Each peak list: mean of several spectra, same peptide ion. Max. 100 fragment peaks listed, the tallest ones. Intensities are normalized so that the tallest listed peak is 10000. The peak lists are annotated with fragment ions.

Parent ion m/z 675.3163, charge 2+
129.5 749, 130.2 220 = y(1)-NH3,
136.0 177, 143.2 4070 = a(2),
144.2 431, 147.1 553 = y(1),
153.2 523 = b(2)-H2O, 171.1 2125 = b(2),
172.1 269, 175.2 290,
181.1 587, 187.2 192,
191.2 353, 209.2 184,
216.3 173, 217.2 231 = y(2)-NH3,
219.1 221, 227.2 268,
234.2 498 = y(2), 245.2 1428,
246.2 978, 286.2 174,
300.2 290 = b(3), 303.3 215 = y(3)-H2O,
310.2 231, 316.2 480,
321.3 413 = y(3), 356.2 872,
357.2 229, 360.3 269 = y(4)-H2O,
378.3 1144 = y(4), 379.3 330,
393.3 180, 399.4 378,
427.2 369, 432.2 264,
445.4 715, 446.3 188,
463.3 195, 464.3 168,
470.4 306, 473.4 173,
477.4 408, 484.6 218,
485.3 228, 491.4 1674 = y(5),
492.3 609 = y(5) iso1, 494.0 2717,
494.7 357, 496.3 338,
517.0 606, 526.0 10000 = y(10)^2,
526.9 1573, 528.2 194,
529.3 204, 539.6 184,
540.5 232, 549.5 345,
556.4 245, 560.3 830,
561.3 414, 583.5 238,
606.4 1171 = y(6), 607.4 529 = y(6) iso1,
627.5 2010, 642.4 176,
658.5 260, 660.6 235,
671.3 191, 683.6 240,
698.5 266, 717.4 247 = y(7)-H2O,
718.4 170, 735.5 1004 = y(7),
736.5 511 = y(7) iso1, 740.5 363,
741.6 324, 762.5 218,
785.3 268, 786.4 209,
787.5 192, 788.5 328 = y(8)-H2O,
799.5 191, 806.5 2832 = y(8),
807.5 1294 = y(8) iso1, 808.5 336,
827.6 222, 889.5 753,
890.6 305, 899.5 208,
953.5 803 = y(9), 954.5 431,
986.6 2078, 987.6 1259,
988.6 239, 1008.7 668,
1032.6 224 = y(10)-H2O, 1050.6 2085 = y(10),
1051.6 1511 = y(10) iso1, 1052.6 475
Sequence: GLEPM[Oxidation]AEDIGSSK 99%
PTMs: oxidation on M5
Chemical formula: C55H92N14O23S
Monoisotopic mass: 1348.6180 Da
Matched intensity: 52%
Organism: Zea mays
Stretches of unproven order: G1-L2

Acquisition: The sample was sourced from Zea mays. Fragmentation used: HCD. MS2 resolution: low (0.5 m/z tolerance).